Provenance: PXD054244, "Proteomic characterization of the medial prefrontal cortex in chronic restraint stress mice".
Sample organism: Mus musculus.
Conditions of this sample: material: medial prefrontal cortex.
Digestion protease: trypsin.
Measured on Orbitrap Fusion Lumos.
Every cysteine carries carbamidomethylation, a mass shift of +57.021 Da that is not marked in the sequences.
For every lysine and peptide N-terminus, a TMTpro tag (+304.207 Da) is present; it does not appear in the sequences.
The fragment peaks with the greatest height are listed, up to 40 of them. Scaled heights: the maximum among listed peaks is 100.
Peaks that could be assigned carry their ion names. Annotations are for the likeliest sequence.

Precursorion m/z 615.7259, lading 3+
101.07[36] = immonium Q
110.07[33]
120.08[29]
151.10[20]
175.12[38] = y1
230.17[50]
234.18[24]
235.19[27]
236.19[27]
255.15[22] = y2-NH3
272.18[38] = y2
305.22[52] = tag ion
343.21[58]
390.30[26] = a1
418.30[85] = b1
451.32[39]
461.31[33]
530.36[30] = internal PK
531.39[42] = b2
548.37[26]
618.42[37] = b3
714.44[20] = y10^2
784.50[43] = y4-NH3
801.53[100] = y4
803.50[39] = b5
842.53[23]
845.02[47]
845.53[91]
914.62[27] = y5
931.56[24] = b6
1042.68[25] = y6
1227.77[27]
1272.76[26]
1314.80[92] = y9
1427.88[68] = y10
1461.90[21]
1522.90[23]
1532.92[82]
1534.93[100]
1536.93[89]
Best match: IISGQQLPKPR - 0.99
Modifications: only the fixed ones | Molecular formula: C71[13C]14H147N19[15N]4O21 | Monoisotopic mass: 1844.1493 Da | Precursor mass error: +3.6 ppm | Explained intensity: 49% | Cleavages seen: 8 of 10 | Species: Mus musculus